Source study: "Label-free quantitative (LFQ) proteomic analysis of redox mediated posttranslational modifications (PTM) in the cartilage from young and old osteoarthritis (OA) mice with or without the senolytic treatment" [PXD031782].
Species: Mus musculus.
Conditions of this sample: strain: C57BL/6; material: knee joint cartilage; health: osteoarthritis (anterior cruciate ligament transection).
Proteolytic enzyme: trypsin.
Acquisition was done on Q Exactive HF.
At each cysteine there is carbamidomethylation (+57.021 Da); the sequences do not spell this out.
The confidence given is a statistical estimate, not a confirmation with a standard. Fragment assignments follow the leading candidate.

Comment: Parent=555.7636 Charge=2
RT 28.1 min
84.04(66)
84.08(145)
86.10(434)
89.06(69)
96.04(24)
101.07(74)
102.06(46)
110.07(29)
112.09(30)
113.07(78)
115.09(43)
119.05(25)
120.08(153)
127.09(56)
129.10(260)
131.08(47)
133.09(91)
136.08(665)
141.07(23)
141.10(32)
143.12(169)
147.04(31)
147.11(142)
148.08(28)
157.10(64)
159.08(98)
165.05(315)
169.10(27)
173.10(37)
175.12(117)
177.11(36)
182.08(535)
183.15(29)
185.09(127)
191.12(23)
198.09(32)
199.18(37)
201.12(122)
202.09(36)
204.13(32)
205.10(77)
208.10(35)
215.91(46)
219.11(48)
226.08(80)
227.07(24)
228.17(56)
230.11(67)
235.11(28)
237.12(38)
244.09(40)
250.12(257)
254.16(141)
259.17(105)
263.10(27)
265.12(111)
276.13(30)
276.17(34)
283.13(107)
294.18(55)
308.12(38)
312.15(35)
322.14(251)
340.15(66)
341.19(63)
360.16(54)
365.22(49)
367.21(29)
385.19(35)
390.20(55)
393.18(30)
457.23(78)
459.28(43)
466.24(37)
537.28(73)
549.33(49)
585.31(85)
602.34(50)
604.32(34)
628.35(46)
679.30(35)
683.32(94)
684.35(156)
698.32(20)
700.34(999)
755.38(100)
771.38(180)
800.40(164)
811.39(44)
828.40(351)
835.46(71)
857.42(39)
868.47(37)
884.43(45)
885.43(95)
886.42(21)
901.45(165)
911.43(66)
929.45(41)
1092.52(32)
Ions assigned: y(1) = 182.08; y(2) = 283.13; y(3) = 340.15; b(2) = 254.16; b(3) = 341.19; b(5) = 585.31; b(6) = 700.34; b(7) = 771.38; b(8) = 828.40; b(9) = 929.45; y(2)-H2O = 265.12; y(3)-H2O = 322.14; y(4)-H2O = 393.18; b(6)-NH3 = 683.32; b(9)-H2O = 911.43; a(8) = 800.40; a(9) = 901.45; int. GT-CO = 131.08; int. GT-H2O = 141.07; int. PS-CO = 157.10; int. GT = 159.08; int. PS = 185.09; int. AGT = 230.11; int. FD-CO = 235.11; int. DAG = 244.09; int. FD = 263.10; int. PFD = 360.16; imm. R-NH3 = 112.09; imm. F = 120.08; imm. Y = 136.08
Assignment: RPSPFDAGTY (confidence 99%)
Monoisotopic mass: 1109.5142 Da; Precursor mass error: -1.4 ppm; Matched intensity: 50%; Backbone bonds with an ion: 7 of 9; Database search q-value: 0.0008; Protein's organism: Mus musculus; Measured neutral mass: 1109.513 Da; Specificity: one end was not made by the enzyme; Order taken from the database: R1-P2, P4-F5